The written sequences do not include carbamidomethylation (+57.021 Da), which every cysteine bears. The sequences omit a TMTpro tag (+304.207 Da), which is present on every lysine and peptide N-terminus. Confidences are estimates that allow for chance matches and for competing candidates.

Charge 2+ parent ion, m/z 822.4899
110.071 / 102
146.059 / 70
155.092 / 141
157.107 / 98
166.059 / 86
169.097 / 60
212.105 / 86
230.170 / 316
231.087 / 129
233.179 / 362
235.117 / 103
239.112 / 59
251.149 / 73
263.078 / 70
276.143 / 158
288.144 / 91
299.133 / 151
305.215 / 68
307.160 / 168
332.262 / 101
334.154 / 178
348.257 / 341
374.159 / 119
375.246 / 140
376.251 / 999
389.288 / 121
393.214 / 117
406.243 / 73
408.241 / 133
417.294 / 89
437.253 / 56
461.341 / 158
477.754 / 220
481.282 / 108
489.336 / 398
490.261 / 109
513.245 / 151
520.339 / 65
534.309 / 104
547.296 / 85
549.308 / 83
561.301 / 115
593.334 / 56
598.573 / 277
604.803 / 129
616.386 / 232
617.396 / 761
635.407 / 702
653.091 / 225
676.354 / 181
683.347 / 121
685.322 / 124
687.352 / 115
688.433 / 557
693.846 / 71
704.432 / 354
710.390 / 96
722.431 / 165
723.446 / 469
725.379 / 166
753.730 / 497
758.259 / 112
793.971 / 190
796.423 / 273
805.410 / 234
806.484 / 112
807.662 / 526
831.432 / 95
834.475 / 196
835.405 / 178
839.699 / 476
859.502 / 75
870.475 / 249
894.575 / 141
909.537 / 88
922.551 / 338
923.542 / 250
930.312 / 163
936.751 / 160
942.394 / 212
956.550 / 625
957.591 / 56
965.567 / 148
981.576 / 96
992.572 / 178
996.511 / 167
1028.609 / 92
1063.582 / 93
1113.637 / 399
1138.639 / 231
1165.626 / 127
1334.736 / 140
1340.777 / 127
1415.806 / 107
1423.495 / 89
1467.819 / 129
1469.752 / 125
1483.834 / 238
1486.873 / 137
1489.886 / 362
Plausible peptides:
1. ALQAPHSPSK 0.99
Modified residues: only the fixed ones; Molecular formula: C61[13C]14H124N16[15N]4O20; Mass error: +0.0 ppm; Bonds covered: 7 of 9; Residues whose order the peaks leave open: P8-K10
Peak identities:
| m/z | ion |
|---|---|
| 110.071 | immonium H |
| 305.215 | whole tag |
| 348.257 | a1 |
| 376.251 | b1 |
| 461.341 | a2 |
| 489.336 | b2 |
| 520.339 | y2-H2O |
| 617.396 | b3 |
| 635.407 | y3 |
| 688.433 | b4 |
| 704.432 | y4-H2O |
| 722.431 | y4 |
| 859.502 | y5 |
| 922.551 | b6 |
| 956.550 | y6 |

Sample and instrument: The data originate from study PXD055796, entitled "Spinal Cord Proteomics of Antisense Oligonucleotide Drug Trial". In terms of species, the sample is from Homo sapiens. The sample: run type: fraction series; material: spinal cord tissue; extract: high-pH reversed-phase peptide fraction; fraction: 06. Digestion protease: trypsin. Note that the data were acquired on Orbitrap Astral with HCD fragmentation.